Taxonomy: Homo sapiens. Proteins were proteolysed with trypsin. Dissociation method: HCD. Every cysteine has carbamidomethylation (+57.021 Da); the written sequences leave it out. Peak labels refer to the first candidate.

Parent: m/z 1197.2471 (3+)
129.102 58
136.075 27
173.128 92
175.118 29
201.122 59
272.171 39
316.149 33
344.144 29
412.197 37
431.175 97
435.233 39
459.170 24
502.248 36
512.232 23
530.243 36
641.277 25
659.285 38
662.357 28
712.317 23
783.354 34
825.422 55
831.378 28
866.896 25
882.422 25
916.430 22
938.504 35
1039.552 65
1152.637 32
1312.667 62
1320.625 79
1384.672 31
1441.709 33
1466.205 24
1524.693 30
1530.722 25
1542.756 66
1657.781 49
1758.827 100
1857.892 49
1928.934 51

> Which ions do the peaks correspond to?
136.075 → immonium Y
173.128 → a2
175.118 → y1
201.122 → b2
272.171 → y2
316.149 → b3
344.144 → internal-LDD
412.197 → internal-PWQ
431.175 → b4
435.233 → y3
459.170 → internal-DDVE
502.248 → a5
512.232 → b5-H2O
530.243 → b5
641.277 → b6-H2O
659.285 → b6
662.357 → y5
712.317 → internal-PWQYH
783.354 → internal-PWQYHA
825.422 → y6
831.378 → b13 2+
866.896 → b14 2+
916.430 → b15 2+
938.504 → y7
1039.552 → y8
1152.637 → y9
1312.667 → y10
1320.625 → y21 2+
1384.672 → y22 2+
1441.709 → y11
1466.205 → y23 2+
1524.693 → b12
1530.722 → y24 2+
1542.756 → y12
1657.781 → y13
1758.827 → y14
1857.892 → y15
1928.934 → y16

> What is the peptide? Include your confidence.
SLDDVEYKPWQYHAVTDTECLTLYNIYPR (99%)

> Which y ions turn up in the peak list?
y1, y2, y3, y5, y6, y7, y8, y9, y10, y11, y12, y13, y14, y15, y16, y21, y22, y23 and y24.

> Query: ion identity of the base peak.
mz=1758.827; ion=y14; description=the last 14 residues (TDTECLTLYNIYPR), charge 1+